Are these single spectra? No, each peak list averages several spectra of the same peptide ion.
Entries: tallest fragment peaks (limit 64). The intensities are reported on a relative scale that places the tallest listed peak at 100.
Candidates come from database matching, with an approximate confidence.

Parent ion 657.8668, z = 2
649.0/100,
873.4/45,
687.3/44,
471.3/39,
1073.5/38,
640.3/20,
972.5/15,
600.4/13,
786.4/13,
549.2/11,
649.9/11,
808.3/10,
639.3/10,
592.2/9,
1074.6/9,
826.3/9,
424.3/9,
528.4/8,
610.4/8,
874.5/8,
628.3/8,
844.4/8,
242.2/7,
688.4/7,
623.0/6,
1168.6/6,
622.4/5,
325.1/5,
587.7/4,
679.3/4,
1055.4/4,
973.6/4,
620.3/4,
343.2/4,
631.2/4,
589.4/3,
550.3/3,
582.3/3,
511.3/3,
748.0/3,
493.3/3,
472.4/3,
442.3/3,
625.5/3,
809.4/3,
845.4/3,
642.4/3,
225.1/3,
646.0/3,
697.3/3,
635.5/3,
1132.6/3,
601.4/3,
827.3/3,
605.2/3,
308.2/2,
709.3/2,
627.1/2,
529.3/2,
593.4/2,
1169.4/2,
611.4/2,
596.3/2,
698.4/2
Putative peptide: LQTVSVSEPVQK [99%]
Molecular formula: C57H99N15O20 | Cleavages seen: 8 of 11 | Protein: Probable electron transfer flavoprotein subunit beta (SPAC1805.02c, Q9UTH2) | Protein positions: 221-232 | Organism: Schizosaccharomyces pombe | Stretches of unproven order: L1-Q2, P9-Q11
Marked peaks:
649.0: prec-H2O++
873.4: y8
687.3: y6
471.3: y4
1073.5: y10
972.5: y9
600.4: y5
786.4: y7
592.2: y11-H2O++
1074.6: y10 M+1
826.3: b8-H2O
424.3: b4-H2O
528.4: y10-H2O++
610.4: b6-H2O
874.5: y8 M+1
628.3: b6
844.4: b8
242.2: b2
688.4: y6 M+1
1168.6: b11
325.1: b3-H2O
973.6: y9 M+1
343.2: b3
582.3: y5-H2O
511.3: b5-H2O
472.4: y4 M+1
442.3: b4
845.4: b8 M+1
225.1: b2-NH3
697.3: b7-H2O
529.3: b5
1169.4: b11 M+1

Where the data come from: The biological material was derived from Schizosaccharomyces pombe. The fragments were produced by CID. MS2 resolution: low (0.5 m/z tolerance).